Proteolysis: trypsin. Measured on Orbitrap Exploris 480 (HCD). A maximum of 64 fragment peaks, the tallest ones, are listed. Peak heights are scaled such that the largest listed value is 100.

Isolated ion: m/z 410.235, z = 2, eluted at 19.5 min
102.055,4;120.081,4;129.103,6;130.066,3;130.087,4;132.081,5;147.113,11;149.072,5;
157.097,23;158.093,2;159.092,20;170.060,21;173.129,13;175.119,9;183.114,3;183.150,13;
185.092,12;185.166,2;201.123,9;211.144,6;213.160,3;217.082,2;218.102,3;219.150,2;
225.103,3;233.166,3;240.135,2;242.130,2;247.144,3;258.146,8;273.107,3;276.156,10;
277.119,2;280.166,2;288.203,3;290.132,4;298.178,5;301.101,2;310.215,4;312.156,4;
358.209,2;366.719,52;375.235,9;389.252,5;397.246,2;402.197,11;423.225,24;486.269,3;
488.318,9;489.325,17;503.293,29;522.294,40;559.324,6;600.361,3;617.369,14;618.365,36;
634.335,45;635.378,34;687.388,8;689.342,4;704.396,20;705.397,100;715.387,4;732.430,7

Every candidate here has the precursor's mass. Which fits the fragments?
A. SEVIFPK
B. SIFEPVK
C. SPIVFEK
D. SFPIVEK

It's C: SPIVFEK. Matched b and y ions stand at 4 for A, 4 for B, 10 for C and 4 for D.

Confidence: 0.99
Peak labels: {"366.719": "y6++", "522.294": "y4", "635.378": "y5", "423.225": "y3", "157.097": "a2", "617.369": "y5-H2O", "185.092": "b2", "147.113": "y1", "276.156": "y2", "258.146": "y2-H2O", "732.430": "y6", "129.103": "y1-H2O", "298.178": "b3", "120.081": "imm. F", "130.087": "y1-NH3", "102.055": "imm. E", "310.215": "PIV internal", "280.166": "b3-H2O", "358.209": "y6-NH3++", "397.246": "b4"}